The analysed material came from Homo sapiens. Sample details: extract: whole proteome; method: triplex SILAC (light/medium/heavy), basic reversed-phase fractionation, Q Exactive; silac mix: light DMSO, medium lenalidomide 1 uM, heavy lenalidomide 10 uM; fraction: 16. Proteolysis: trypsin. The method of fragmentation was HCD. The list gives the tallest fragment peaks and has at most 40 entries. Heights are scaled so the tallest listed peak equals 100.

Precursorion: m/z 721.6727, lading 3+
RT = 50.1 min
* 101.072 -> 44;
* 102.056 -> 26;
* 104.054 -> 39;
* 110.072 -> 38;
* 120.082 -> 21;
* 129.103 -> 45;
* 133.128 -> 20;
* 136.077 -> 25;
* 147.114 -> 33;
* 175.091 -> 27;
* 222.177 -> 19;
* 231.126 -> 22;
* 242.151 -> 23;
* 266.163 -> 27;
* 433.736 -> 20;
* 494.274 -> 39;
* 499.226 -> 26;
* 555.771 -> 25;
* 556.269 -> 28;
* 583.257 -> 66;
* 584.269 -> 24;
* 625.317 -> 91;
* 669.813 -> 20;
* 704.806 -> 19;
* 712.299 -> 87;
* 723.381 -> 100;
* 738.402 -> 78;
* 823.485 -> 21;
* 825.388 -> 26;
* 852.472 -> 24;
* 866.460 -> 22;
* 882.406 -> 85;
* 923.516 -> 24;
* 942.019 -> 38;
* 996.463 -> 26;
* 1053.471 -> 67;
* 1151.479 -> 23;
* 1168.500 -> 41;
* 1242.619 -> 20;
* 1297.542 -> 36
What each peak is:
  101.07 imm Q
  102.06 imm E
  104.05 imm M
  110.07 imm H
  120.08 imm F
  129.10 y1-H2O
  147.11 y1
  242.15 IQ internal
  266.16 b2
  433.74 b7²⁺
  494.27 b4
  555.77 b9²⁺
  556.27 b9²⁺+i
  583.26 y4
  625.32 b5
  669.81 b12²⁺
  712.30 y5
  738.40 b6
  825.39 y6
  866.46 b7
  882.41 y7
  1053.47 y9
  1151.48 y10-NH3
  1168.50 y10
  1297.54 y11
Call: KHDIMIQEN[Deamidated]GNGLEC[Carbamidomethyl]FEK
Match probability: 99%
Close rivals: none
Modified residues: deamidation on N9 and carbamidomethylation on C15 | Monoisotopic mass: 2161.9772 Da | Error: +8.8 ppm | Bonds covered: 12 of 17 | Organism: Homo sapiens | Neutral mass: 2161.996 Da | Order not shown by the fragments: K1-H2, D3-I4, G10-N11, C15-E17